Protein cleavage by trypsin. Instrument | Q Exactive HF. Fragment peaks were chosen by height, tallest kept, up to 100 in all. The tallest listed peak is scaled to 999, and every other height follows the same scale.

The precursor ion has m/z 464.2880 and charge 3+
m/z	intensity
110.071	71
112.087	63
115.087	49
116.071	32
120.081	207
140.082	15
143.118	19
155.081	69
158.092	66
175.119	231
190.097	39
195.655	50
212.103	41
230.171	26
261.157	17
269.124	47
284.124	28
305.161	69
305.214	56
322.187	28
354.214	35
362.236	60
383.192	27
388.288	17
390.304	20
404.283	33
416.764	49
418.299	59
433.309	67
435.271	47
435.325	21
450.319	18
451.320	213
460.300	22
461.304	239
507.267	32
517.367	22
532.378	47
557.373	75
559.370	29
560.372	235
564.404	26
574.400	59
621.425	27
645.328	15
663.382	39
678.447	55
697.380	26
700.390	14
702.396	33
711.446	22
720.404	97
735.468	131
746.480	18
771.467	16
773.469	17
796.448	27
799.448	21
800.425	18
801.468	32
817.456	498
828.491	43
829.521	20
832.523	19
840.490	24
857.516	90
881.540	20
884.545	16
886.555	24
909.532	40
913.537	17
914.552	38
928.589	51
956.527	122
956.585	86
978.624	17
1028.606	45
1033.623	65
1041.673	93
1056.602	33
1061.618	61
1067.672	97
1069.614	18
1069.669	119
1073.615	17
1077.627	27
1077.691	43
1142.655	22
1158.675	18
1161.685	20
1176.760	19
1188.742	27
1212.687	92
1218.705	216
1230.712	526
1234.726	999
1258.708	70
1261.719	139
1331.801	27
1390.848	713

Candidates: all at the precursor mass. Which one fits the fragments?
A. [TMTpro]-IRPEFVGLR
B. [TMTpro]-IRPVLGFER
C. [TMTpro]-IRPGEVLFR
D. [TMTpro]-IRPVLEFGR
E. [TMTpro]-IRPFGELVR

Answer: C, [TMTpro]-IRPGEVLFR. b and y ions matched in the spectrum: 5 for A, 5 for B, 11 for C, 5 for D and 5 for E.

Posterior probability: 99%
Assignments:
1390.848 → prec
817.456 → y7
175.119 → y1
120.081 → imm. F
956.527 → y8-NH3
1069.669 → b7
720.404 → y6
1041.673 → a7
857.516 → b5
956.585 → b6
557.373 → b2-NH3
305.161 → y2-NH3
158.092 → y1-NH3
112.087 → imm. R-NH3
418.299 → b1
574.400 → b2
305.214 → cleaved tag
928.589 → a6
435.271 → y3
663.382 → y5
702.396 → y6-H2O
322.187 → y2
284.124 → internal-PGE
383.192 → internal-PGEV
840.490 → b5-NH3
711.446 → b4-NH3
799.448 → y7-H2O
829.521 → a5
390.304 → a1
800.425 → y7-NH3
Likely also present: [TMTpro]-GVVPGGGLK[TMTpro], 3+, precursor 464.63. Ions: y1 451.320, b2 461.304, b3 560.372, y2 564.404, y3 621.425, y4 678.447, y5 735.468, b6 771.467, b7 828.491, y6 832.523